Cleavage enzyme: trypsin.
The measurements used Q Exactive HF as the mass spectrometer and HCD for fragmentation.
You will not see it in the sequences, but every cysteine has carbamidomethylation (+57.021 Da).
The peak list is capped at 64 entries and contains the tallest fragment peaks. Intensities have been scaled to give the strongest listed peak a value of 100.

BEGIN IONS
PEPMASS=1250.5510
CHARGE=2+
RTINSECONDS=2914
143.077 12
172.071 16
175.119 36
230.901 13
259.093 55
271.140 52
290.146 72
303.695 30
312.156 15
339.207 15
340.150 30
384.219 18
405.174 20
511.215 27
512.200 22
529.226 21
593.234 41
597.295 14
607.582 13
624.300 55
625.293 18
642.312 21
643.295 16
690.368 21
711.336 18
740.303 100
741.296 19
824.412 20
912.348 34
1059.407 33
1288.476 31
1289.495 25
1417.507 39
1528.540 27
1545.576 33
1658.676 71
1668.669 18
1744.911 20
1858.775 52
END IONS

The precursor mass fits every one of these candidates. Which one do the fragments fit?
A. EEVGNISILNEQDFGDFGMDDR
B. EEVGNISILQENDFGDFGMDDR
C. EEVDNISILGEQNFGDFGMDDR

Choice B (EEVGNISILQENDFGDFGMDDR).

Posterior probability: 99%
Fragment assignments: y6+ at 740.303, y2+ at 290.146, y14+ at 1658.676, b2+ at 259.093, b6-H2O+ at 624.300, int VGN at 271.140, y16+ at 1858.775, y5+ at 593.234, y12+ at 1417.507, y1+ at 175.119, y8+ at 912.348, y13+ at 1545.576, y9+ at 1059.407, y11+ at 1288.476, b3-H2O+ at 340.150, b5-H2O+ at 511.215, y13-NH3+ at 1528.540, b5-NH3+ at 512.200, b5+ at 529.226, b6+ at 642.312, b8-H2O+ at 824.412, y3+ at 405.174, b6-NH3+ at 625.293, b7-H2O+ at 711.336, int GN at 172.071